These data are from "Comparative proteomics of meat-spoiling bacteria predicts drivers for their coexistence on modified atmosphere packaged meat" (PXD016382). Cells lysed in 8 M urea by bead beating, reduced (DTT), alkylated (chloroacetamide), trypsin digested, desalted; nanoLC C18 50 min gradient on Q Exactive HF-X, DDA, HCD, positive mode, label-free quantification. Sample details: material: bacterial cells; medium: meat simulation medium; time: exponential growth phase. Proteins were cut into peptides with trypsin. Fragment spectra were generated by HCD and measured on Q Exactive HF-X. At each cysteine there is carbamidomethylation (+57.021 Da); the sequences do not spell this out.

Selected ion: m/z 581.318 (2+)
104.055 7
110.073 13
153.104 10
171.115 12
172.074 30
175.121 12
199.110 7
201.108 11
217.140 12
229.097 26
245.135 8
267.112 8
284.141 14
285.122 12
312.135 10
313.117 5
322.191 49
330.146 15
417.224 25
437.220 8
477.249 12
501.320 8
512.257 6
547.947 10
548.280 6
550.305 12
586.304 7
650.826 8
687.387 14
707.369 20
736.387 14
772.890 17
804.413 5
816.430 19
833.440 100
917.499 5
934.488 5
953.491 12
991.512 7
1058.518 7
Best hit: MLLAMAQDLR - very likely, 90%
Mods: none; Molecular formula: C49H88N14O14S2; Explained intensity: 8%; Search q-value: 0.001; Neutral mass: 1160.621 Da; Residues the ladder does not order: M1-L2, A4-L9
Fragment assignments: y1 at 175.121, y7 at 804.413, y8 at 917.499, b2 at 245.135, a2 at 217.140, Imm-M at 104.055